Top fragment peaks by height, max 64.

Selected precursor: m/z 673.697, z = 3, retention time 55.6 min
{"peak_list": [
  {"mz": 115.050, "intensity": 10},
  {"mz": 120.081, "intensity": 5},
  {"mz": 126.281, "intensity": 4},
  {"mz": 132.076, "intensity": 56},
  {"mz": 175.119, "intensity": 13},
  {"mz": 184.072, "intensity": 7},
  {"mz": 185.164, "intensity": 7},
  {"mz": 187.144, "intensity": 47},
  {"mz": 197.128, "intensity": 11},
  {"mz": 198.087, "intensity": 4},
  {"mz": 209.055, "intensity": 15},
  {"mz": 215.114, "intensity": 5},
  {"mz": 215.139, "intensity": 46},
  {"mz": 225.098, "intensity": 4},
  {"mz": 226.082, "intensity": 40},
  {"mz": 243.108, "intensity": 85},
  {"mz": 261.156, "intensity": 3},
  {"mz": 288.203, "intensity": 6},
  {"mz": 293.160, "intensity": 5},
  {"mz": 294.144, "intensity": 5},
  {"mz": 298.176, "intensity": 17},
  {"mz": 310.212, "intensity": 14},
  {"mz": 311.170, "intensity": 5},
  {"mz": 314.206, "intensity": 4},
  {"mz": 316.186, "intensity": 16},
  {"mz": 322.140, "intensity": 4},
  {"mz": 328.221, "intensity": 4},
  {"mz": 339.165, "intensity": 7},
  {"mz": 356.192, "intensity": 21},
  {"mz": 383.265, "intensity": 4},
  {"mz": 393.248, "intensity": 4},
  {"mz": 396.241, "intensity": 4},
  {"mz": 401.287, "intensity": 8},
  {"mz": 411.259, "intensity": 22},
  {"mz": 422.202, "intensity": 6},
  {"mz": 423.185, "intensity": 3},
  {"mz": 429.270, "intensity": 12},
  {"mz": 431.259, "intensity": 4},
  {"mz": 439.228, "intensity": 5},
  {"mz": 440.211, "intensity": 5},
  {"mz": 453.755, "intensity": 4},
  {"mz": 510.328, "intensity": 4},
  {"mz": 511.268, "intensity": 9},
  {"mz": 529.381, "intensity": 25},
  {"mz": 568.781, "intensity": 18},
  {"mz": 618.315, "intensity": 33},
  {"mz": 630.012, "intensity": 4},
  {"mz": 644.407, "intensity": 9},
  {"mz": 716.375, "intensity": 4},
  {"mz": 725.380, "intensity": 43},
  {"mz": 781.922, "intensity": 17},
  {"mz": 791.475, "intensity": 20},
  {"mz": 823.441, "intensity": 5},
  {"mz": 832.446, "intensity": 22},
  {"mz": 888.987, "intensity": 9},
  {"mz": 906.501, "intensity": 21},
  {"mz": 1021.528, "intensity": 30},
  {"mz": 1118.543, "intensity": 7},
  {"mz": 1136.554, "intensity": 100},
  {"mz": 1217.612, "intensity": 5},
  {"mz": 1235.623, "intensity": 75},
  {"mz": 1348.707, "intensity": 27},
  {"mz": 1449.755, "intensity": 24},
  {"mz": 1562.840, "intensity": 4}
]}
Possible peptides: {"NQITLTLVDDDFDKLLR": "99%"}
PTMs: none
Chemical formula: C89H147N23O30
Calculated mass: 2018.0684 Da
Explained intensity: 83%
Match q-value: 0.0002
Species: Homo sapiens
Interpreted peaks:
1136.554  y9+
243.108  b2+
1235.623  y10+
187.144  int IT-CO
215.139  int IT
725.380  y12++
226.082  b2-NH3+
618.315  y10++
1021.528  y8+
1348.707  y11+
529.381  y4+
1449.755  y12+
832.446  y14++
906.501  y7+
356.192  b3+
791.475  y6+
568.781  y9++
298.176  int TLT-H2O
781.922  y13++
316.186  int TLT
310.212  int ITL-H2O
175.119  y1+
429.270  int ITLT
197.128  int IT-H2O
888.987  y15++
644.407  y5+
511.268  y8++
401.287  y3+
1118.543  y9-H2O+
339.165  b3-NH3+
288.203  y2+
120.081  Imm-F
823.441  y14-H2O++
215.114  a2+
440.211  b4-NH3+
1217.612  y10-H2O+
439.228  b4-H2O+
453.755  y7++
314.206  int TLV
716.375  y12-H2O++
328.221  int ITL
396.241  y6++
1562.840  y13+
225.098  b2-H2O+

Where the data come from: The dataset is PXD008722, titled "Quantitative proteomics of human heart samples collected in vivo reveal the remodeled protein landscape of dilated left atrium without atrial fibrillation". The sample analysed here came from Homo sapiens. Sample conditions: material: right atrium biopsy; clinical group: mitral valve regurgitation; fraction: 11. Proteins were subjected to digestion with trypsin. Run on Q Exactive, fragmented with HCD.